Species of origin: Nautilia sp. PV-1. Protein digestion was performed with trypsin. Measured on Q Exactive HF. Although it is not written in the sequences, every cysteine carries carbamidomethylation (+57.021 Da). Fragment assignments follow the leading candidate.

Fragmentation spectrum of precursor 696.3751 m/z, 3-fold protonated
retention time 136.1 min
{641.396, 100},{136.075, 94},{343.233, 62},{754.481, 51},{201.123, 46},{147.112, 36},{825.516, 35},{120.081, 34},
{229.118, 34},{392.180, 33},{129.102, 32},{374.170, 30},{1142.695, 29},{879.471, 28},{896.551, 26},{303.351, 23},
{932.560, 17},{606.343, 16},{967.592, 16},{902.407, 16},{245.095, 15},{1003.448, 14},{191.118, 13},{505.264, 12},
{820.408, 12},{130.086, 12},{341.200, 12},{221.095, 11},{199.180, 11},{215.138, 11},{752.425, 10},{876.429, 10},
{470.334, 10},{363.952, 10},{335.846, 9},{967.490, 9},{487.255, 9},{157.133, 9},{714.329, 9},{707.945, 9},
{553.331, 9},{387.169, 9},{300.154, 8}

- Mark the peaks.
  147.112 -> y1, 343.233 -> y3, 641.396 -> y7, 754.481 -> y8, 825.516 -> y9, 896.551 -> y10, 967.592 -> y11, 606.343 -> y13(2+), 229.118 -> b2, 392.180 -> b3, 505.264 -> b4, 876.429 -> b7, 129.102 -> y1-H2O, 130.086 -> y1-NH3, 374.170 -> b3-H2O, 487.255 -> b4-H2O, 201.123 -> a2, 245.095 -> internal-PM[Oxidation], 387.169 -> internal-PM[Oxidation]AA, 136.075 -> immonium Y

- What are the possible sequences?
  EVYLIEEPM[Oxidation]AAAIGAGLPVK - 98%

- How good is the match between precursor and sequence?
  Taking 696.3746 as the calculated m/z, the error equals +0.7 ppm.

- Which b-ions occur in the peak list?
  b2, b3, b4 and b7.

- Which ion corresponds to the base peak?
  The signal at m/z 641.396 corresponds to y7, namely the last 7 residues (GAGLPVK), charge 1+.

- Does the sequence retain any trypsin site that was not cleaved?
  There are none.